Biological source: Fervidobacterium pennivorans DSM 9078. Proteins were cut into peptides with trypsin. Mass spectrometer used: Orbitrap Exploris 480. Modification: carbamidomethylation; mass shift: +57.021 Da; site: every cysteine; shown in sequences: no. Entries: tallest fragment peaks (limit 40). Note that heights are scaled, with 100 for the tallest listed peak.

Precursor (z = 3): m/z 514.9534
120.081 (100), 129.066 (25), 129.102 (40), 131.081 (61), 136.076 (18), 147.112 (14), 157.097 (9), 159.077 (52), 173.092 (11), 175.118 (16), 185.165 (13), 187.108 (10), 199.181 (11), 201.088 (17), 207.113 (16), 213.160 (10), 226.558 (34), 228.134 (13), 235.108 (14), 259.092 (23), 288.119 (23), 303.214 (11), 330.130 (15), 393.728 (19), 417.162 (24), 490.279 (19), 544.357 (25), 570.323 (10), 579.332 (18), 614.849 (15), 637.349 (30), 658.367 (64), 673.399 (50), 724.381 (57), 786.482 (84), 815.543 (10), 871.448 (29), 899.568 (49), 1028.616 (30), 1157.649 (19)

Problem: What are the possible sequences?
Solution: AGVSAEEILEQLRK
Estimated probability: 0.99

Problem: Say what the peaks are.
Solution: {"y1": 147.112, "y2": 303.214, "y4": 544.357, "y5": 673.399, "y6": 786.482, "y7": 899.568, "y8": 1028.616, "y9": 1157.649, "y9^2": 579.332, "y10^2": 614.849, "y11^2": 658.367, "b2": 129.066, "b3": 228.134, "y1-18": 129.102, "y9-18^2": 570.323, "int. SAE": 288.119, "int. AEE": 330.130, "int. SAEE": 417.162}

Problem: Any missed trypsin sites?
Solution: The enzyme failed to cut after R13, giving a count of 1.

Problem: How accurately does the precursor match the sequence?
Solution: The m/z should be 514.9544 in theory, so the error is -1.9 ppm.

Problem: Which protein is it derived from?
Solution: Vitamin B12-dependent ribonucleotide reductase (Ferpe_0850, H9UBS3), residues 732 to 745.

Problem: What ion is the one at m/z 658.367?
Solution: At m/z 658.367: y11^2, corresponding to the last 11 residues (SAEEILEQLRK), charge 2+.